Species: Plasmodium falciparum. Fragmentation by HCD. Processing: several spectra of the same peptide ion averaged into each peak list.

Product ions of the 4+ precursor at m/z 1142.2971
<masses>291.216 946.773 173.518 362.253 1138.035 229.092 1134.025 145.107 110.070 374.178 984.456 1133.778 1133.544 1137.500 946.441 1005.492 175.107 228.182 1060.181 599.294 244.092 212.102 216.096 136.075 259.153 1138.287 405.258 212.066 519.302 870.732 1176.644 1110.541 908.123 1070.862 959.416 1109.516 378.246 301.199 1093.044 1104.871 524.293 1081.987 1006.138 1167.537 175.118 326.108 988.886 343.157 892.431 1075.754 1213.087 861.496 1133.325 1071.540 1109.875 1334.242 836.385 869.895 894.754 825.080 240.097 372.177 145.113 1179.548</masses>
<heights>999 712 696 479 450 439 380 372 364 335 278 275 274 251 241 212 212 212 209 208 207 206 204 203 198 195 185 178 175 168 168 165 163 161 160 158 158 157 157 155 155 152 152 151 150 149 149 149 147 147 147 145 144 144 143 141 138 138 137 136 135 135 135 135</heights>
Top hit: [+144.1021]-NDIENNDMC[+57.0215]QSNNK[+144.1021]K[+144.1021]EENVEIINNNNNENNNVAK[+144.1021] [probable, 90%]
Modifications: an iTRAQ 4-plex tag on the N-terminus, carbamidomethylation on C9, an iTRAQ 4-plex tag on K14, an iTRAQ 4-plex tag on K15 and an iTRAQ 4-plex tag on K34 | Chemical formula: C172[13C]12H301N57[15N]4O70S2 | Explained intensity: 33% | Residues the ladder does not order: I3-D7, M8-N18, V19-E20, I22-N23, N24-V32
Labelled peaks:
145.107 → cleaved tag
259.153 → b1
291.216 → y1
343.157 → internal-ENV
362.253 → y2
374.178 → b2
870.732 → b18³⁺
946.773 → b20³⁺
959.416 → b7
984.456 → b21³⁺
1060.181 → b23³⁺
1110.541 → b15-H2O²⁺
1138.035 → prec-NH3⁴⁺
1138.287 → prec-NH3⁴⁺ M+1